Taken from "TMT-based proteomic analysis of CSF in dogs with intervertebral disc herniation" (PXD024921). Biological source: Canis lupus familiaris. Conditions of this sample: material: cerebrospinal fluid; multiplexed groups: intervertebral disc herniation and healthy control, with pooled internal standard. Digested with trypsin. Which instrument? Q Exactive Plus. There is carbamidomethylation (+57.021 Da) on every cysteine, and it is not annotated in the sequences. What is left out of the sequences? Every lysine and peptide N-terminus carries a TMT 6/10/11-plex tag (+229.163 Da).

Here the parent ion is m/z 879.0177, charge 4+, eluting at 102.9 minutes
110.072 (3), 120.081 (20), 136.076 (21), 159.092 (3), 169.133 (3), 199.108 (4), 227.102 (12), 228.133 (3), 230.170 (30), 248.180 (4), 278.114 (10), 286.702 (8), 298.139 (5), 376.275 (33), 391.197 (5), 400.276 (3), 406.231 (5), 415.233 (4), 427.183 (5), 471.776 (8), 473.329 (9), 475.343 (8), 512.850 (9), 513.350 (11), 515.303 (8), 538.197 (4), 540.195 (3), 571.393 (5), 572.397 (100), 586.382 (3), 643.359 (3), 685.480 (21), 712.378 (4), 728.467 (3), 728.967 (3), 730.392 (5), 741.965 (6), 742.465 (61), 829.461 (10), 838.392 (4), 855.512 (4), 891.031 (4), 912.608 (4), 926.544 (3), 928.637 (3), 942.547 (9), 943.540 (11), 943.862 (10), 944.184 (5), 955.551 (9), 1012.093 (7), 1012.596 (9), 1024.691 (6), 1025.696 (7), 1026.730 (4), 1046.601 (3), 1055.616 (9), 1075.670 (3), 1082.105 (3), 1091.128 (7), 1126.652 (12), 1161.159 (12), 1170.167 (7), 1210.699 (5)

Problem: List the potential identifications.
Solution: AVDQSVLLAKPEAELSAASVYNLLPVK, probability 0.99

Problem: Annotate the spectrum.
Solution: Imm-Y (136.076), int PE-CO (199.108), int PE (227.102), int NL (228.133), intact tag (230.170), int YN (278.114), y3++ (286.702), int PEA (298.139), y1 (376.275), int YNL (391.197), b2 (400.276), int PEAE (427.183), y2 (475.343), b3 (515.303), y3 (572.397), b4 (643.359), y4 (685.480), b5-H2O (712.378), b5 (730.392), b10++ (742.465), b6 (829.461), b12++ (855.512), b13++ (891.031), y6 (912.608), b7 (942.547), b14++ (955.551), b15++ (1012.093), b15++ isotope (1012.596), b16-H2O++ (1046.601), y7 (1075.670), b17++ (1091.128), b19-H2O++ (1161.159), b19++ (1170.167), b20-H2O++ (1210.699)